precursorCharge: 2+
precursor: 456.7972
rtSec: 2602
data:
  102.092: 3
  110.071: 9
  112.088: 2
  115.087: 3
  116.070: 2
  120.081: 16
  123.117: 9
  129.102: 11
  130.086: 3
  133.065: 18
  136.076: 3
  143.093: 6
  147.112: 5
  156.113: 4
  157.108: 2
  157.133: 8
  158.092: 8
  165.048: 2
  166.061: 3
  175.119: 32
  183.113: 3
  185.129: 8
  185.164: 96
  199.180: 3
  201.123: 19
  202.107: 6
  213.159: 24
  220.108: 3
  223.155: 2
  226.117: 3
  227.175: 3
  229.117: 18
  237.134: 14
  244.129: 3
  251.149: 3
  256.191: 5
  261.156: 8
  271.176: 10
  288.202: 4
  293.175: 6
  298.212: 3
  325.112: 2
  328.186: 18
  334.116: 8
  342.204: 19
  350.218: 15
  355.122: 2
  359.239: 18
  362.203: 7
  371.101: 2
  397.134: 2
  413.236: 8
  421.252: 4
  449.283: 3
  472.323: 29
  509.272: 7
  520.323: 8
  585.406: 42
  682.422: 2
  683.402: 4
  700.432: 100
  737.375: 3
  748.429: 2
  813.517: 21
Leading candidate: VLDLLALR (prob. 99%)
PTMs: none
Elemental formula: C42H77N11O11
Calculated mass: 911.5804 Da
Precursor error: -0.6 ppm
Cleavages seen: 7 of 7
Measured neutral mass: 911.580 Da
Matched peaks: 112.088 (imm R-NH3), 157.108 (y1-H2O), 157.133 (internal-LA-CO), 158.092 (y1-NH3), 175.119 (y1), 185.129 (internal-LA), 185.164 (a2), 199.180 (internal-LL-CO), 201.123 (internal-LD-CO), 213.159 (b2), 227.175 (internal-LL), 229.117 (internal-LD), 271.176 (y2-NH3), 288.202 (y2), 298.212 (internal-LLA), 328.186 (b3), 342.204 (y6-NH3++), 359.239 (y3), 413.236 (internal-DLLA), 472.323 (y4), 585.406 (y5), 682.422 (y6-H2O), 683.402 (y6-NH3), 700.432 (y6), 813.517 (y7)

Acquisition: Source organism: Saccharomycopsis capsularis. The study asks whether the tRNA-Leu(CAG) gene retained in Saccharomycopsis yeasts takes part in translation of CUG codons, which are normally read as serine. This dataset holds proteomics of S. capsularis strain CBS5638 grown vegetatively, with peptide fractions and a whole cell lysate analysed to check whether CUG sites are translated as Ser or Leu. Proteolysis: trypsin. Spectra were acquired by HCD fragmentation; the instrument was Q Exactive.